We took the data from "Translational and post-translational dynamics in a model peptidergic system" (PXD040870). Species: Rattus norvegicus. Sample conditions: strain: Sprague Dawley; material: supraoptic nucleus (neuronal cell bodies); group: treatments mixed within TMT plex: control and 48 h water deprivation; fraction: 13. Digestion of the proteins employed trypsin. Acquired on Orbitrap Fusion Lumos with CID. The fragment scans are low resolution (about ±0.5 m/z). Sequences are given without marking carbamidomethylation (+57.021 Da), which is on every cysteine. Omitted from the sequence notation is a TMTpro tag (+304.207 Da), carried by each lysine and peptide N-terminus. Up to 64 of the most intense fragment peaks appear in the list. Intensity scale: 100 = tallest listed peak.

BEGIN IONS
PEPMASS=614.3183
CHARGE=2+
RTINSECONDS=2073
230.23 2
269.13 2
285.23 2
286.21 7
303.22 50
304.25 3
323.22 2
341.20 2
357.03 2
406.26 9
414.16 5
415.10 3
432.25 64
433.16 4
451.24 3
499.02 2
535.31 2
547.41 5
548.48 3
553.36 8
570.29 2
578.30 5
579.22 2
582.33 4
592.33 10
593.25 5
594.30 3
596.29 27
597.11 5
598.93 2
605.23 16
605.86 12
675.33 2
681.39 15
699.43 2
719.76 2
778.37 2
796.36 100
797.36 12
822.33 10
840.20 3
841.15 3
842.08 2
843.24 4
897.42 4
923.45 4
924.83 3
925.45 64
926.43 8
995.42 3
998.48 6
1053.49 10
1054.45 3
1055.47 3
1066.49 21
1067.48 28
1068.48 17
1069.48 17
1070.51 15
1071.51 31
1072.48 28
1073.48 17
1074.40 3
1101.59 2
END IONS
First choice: TFQDEQR 0.99
Mods: only the fixed ones
Precursor error: +0.4 ppm
Cleavages seen: 6 of 6
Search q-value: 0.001
Stretches of unproven order: none
Matched peaks: y2-H2O = 285.23, y2-NH3 = 286.21, y2 = 303.22, b1 = 406.26, y3-H2O = 414.16, y3 = 432.25, y3 isotope = 433.16, b2-H2O = 535.31, b2 = 553.36, prec-H2O 2+ = 605.23, y5 = 675.33, b3 = 681.39, b4-H2O = 778.37, b4 = 796.36, b4 isotope = 797.36, y6 = 822.33, a5 = 897.42, b5 = 925.45, b5 isotope = 926.43, b6 = 1053.49, b6 isotope = 1054.45